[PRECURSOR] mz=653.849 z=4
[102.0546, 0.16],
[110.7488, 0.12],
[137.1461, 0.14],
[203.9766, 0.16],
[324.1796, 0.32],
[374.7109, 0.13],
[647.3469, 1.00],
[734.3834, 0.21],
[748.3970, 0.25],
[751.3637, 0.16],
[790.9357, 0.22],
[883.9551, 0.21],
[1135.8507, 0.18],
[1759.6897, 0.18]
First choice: KGHITEEMEKVALIEGVTPEFVR
Posterior probability: 60%
Neutral mass: 2611.367 Da
Annotated peaks: {"647.3469": "y5", "324.1796": "y5(2+)", "748.3970": "y6", "102.0546": "imm. E"}

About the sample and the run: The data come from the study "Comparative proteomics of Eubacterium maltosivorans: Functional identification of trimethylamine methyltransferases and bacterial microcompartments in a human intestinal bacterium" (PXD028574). The material is from Eubacterium maltosivorans. Sample details: material: cells; medium: basal medium with 2.5 g/L peptone and 2.5 g/L yeast extract; time: late exponential phase. Protein digestion was performed with trypsin. Note that the data were acquired on Orbitrap Exploris 480 with HCD fragmentation.